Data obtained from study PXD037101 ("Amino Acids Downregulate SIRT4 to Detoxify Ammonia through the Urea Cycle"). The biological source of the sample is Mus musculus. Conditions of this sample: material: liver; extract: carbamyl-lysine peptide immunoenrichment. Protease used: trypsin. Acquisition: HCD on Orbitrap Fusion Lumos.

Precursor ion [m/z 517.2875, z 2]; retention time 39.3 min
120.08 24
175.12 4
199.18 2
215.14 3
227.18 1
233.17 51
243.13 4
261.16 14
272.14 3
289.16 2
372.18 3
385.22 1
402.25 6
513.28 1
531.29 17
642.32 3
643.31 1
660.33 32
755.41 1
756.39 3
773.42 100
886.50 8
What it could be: {"FILEEINR": "near certain"}
Formula: C47H76N12O14 | Calculated mass: 1032.5604 Da | Error: +0.1 ppm | Protein match: Cytochrome P450 2C70 (Cyp2c70, Q91W64) | Residues: 242-249 | Protein's organism: Mus musculus | Measured neutral mass: 1032.560 Da | Residues whose order the peaks leave open: none
Peak annotations: 175.12 y1; 289.16 y2; 402.25 y3; 531.29 y4; 660.33 y5; 773.42 y6; 886.50 y7; 261.16 b2; 272.14 y2-NH3; 385.22 y3-NH3; 513.28 y4-H2O; 642.32 y5-H2O; 643.31 y5-NH3; 755.41 y6-H2O; 756.39 y6-NH3; 233.17 a2; 199.18 internal IL-CO; 215.14 internal LE-CO; 227.18 internal IL; 243.13 internal LE; 372.18 internal LEE; 120.08 imm(F)